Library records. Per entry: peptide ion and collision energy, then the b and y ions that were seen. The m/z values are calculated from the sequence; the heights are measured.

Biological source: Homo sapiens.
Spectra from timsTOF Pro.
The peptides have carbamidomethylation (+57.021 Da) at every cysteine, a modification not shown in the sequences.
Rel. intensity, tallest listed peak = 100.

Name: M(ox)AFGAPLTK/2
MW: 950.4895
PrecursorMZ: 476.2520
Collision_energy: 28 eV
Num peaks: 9
366.148 45 b3
423.170 36 b4
458.297 35 y4
494.207 57 b5
586.356 100 y6
591.260 56 b6
733.424 49 y7
804.461 44 y8
805.391 74 b8

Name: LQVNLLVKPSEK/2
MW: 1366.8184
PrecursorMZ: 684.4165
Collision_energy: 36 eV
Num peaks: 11
363.187 67 y3
455.261 37 b4
460.240 77 y4
568.345 44 b5
588.335 27 y5
681.429 30 b6
687.404 66 y6
800.488 68 y7
913.572 100 y8
1027.615 10 y9
1126.683 11 y10

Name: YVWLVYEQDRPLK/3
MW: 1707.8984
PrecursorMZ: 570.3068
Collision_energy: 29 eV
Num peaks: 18
260.197 52 y2
263.139 27 b2
357.250 23 y3
449.218 24 b3
513.351 24 y4
524.775 30 y8^2+
562.302 29 b4
574.309 100 y9^2+
628.378 30 y5
630.851 61 y10^2+
661.371 21 b5
723.891 90 y11^2+
756.436 17 y6
773.425 42 y12^2+
885.479 33 y7
1048.542 56 y8
1147.611 44 y9
1260.695 32 y10

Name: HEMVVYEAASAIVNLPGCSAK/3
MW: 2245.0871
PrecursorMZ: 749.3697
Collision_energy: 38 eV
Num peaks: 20
267.109 49 b2
444.700 68 b7^2+
480.218 38 b8^2+
497.218 46 b4
515.737 100 b9^2+
559.253 37 b10^2+
596.286 39 b5
619.287 54 y6
732.371 52 y7
759.349 50 b6
846.414 36 y8
888.392 42 b7
945.482 17 y9
959.429 43 b8
1030.466 54 b9
1058.566 42 y10
1117.498 44 b10
1188.535 51 b11
1216.635 39 y12
1514.731 42 b14

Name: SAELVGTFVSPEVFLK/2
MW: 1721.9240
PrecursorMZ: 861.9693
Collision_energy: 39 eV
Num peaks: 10
288.119 55 b3
401.203 9 b4
500.271 19 b5
732.429 72 y6
805.409 70 b8
819.461 100 y7
918.529 31 y8
1065.598 74 y9
1223.667 18 y11
1322.735 18 y12

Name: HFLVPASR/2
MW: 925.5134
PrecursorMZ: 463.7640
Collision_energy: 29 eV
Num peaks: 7
285.135 58 b2
398.219 46 b3
430.241 100 y4
497.287 52 b4
529.309 91 y5
642.393 100 y6
789.462 52 y7

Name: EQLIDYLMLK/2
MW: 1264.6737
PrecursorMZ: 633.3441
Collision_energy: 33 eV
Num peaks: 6
258.108 13 b2
504.321 97 y4
667.385 100 y5
782.412 96 y6
895.496 44 y7
1008.580 54 y8

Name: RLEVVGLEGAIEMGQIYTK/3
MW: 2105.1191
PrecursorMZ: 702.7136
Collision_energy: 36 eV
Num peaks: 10
512.793 65 b10^2+
597.372 56 b5
654.393 100 b6
709.388 59 y6
767.477 36 b7
840.428 60 y7
953.541 34 b9
969.471 49 y8
1024.579 43 b10
1339.656 50 y12

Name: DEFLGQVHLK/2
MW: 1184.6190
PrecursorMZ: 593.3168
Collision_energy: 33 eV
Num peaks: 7
392.145 100 b3
397.256 47 y3
496.324 39 y4
624.383 44 y5
681.404 93 y6
794.488 49 y7
941.557 66 y8

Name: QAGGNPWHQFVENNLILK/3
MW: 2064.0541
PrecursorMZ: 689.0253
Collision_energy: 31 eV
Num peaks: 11
422.250 100 y7^2+
677.878 40 y11^2+
714.451 23 y6
733.334 13 b13^2+
819.444 56 y13^2+
843.493 49 y7
933.487 21 y16^2+
942.562 72 y8
969.005 42 y17^2+
1089.630 52 y9
1354.748 47 y11

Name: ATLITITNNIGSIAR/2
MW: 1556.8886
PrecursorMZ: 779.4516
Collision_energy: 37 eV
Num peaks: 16
246.156 53 y2
286.176 47 b3
399.260 74 b4
446.272 81 y4
500.308 49 b5
503.294 89 y5
613.392 100 b6
616.378 78 y6
714.440 63 b7
730.421 45 y7
844.464 48 y8
945.511 75 y9
1055.609 38 b10
1058.595 58 y10
1159.643 52 y11
1272.727 38 y12

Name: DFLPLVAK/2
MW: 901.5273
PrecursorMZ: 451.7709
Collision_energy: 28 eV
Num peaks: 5
317.218 37 y3
430.302 58 y4
527.355 93 y5
640.439 54 y6
787.508 100 y7